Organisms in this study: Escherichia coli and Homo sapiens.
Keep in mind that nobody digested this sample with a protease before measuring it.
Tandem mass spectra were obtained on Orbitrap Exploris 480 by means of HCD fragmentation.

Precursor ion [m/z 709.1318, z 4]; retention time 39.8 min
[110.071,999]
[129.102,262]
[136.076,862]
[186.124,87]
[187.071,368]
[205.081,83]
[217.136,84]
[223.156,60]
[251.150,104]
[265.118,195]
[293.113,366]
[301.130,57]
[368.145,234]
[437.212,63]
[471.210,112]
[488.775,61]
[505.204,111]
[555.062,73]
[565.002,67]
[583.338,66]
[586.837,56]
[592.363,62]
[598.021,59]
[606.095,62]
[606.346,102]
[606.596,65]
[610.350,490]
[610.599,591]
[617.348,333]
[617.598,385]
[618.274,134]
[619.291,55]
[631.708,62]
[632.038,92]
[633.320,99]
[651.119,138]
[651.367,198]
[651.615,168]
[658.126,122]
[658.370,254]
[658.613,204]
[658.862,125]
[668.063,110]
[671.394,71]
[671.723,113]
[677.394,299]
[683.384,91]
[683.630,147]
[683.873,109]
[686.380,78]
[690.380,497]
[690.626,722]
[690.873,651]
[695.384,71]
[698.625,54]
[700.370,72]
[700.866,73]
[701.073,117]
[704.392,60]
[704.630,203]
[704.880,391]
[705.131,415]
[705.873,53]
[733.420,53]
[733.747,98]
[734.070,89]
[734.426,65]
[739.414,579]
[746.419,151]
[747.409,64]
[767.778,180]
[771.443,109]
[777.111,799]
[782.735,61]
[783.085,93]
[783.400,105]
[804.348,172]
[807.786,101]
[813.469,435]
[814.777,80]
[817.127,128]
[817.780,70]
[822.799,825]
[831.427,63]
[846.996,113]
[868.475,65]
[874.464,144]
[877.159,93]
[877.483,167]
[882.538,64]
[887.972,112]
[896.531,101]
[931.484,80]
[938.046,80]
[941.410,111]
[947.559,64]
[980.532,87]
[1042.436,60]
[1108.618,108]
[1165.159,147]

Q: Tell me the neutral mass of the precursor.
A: A neutral mass of 2832.498 Da follows from (m/z − 1.00728) × 4.

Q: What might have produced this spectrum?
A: MIRTMLQGKLHRVKVTHADLHYEG (near certain)

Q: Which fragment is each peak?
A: 110.071 immonium H; 136.076 immonium Y; 186.124 internal GK; 187.071 y2-H2O; 205.081 y2; 217.136 a2; 223.156 internal LH-CO; 251.150 internal LH; 265.118 internal YE-CO; 293.113 internal YE; 301.130 internal HY; 368.145 y3; 437.212 internal HADL; 471.210 y8^2+; 505.204 y4; 565.002 b14^3+; 586.837 b10^2+; 598.021 b15^3+; 631.708 b16^3+; 632.038 b16^3+ M+1; 633.320 b5; 677.394 b17^3+; 701.073 b18^3+; 704.630 prec-H2O^4+; 704.880 prec-NH3^4+; 705.131 prec-NH3^4+ M+1; 733.420 b12^2+; 739.414 b19^3+; 777.111 b20^3+; 804.348 y7; 822.799 b21^3+; 831.427 y14^2+; 846.996 b14^2+; 874.464 b7; 877.159 b22^3+; 887.972 y15^2+; 896.531 b15^2+; 931.484 b8; 938.046 b16-H2O^2+; 941.410 y8; 980.532 y17^2+; 1108.618 b19^2+; 1165.159 b20^2+

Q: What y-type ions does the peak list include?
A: y2, y3, y4, y7, y8, y14, y15 and y17.

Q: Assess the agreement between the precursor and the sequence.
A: Against the calculated m/z of 709.1324, the error is -0.8 ppm.